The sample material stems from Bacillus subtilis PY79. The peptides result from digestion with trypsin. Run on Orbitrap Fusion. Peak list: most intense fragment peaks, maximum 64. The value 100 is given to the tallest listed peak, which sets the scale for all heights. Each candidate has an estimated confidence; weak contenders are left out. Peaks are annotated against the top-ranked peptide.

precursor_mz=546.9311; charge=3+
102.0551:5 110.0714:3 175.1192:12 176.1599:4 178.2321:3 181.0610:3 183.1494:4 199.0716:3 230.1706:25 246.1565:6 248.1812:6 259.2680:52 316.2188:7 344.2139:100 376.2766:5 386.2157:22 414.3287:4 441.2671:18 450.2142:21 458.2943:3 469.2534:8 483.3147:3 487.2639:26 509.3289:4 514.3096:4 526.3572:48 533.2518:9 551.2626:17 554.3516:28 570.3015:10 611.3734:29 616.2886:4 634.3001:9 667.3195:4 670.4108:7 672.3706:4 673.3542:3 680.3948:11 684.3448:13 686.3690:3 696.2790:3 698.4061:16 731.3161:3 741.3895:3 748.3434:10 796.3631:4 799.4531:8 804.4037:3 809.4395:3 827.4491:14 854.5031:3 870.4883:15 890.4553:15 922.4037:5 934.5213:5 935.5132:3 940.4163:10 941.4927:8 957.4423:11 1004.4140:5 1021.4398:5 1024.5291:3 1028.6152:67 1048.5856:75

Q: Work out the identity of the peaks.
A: y1 +R = 175.12, y2 +A = 246.16, y4 +GM[Oxidation] = 450.21, y5 +T = 551.26, b1 +[TMT6plex]-N = 344.21, b2 +P = 441.27, b3 +I = 554.35, b4 +G = 611.37, b5 +S = 698.41, b6 +E = 827.45, b7 +N = 941.49, y4-CH4SO = 386.22, y5-CH4SO = 487.26, y5-H2O = 533.25, y6-CH4SO = 634.30, y7-CH4SO = 748.34, y10-CH4SO = 1021.44, b5-H2O = 680.39, b6-H2O = 809.44, b8-CH4SO = 1024.53, a1 = 316.22, a3 = 526.36, a5 = 670.41, a6 = 799.45, imm(E) = 102.06, tag ion = 230.17

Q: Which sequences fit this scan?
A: [TMT6plex]-NPIGSENM[Oxidation]TGM[Oxidation]AR - very high

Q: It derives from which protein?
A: Adenylosuccinate lyase (purB, P12047), residues 270 to 282.

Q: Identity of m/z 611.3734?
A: That's b4 at m/z 611.3734, in other words the first 4 residues (NPIG), charge 1+.

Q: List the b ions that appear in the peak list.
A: b1, b2, b3, b4, b5, b6 and b7.